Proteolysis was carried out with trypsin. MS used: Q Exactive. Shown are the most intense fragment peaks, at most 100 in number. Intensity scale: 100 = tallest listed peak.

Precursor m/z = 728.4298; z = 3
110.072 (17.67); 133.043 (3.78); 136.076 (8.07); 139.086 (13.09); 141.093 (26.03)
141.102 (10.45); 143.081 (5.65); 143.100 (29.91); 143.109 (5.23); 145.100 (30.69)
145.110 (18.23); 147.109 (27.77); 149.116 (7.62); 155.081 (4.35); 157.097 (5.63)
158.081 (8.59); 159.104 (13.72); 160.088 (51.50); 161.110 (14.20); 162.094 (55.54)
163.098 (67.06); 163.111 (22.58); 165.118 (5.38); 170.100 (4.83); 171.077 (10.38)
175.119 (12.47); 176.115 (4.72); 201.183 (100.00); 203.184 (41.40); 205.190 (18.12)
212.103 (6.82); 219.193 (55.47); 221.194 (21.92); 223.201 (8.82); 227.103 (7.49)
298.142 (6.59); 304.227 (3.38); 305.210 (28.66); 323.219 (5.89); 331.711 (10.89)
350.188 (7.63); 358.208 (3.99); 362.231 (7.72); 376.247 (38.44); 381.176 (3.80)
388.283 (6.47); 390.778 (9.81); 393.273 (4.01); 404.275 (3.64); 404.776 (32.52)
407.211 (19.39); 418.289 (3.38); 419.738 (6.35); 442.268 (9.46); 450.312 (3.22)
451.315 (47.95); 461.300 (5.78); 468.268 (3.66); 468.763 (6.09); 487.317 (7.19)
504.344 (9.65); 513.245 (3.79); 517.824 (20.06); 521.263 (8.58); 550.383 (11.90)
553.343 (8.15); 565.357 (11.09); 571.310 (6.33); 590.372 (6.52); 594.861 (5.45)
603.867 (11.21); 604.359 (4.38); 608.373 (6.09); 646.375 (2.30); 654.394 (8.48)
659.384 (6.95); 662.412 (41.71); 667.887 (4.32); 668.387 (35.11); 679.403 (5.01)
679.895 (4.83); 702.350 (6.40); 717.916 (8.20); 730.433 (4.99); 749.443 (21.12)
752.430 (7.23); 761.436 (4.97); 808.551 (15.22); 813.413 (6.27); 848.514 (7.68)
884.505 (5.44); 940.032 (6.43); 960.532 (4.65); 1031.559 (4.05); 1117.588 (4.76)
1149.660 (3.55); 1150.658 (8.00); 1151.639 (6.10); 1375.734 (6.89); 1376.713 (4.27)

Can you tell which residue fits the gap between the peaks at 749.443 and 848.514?
The distance between the peaks is 99.071, which fits the residue mass of valine (V), 99.068.

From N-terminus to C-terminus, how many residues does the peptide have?
It has 12 residues.

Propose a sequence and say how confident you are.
{"(itraq8)-AK(itraq8)PEATEVSPNK(itraq8)": "99%"}

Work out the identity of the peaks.
  451.315 y1
  565.357 y2
  662.412 y3
  331.711 y3^2+
  749.443 y4
  848.514 y5
  1375.734 y10
  376.247 b1
  808.551 b2
  404.776 b2^2+
  517.824 b4^2+
  553.343 b5^2+
  603.867 b6^2+
  668.387 b7^2+
  717.916 b8^2+
  761.436 b9^2+
  960.532 y6-17
  594.861 b6-18^2+
  659.384 b7-18^2+
  752.430 b9-18^2+
  730.433 internal-K(itraq8)PEA
  305.210 whole tag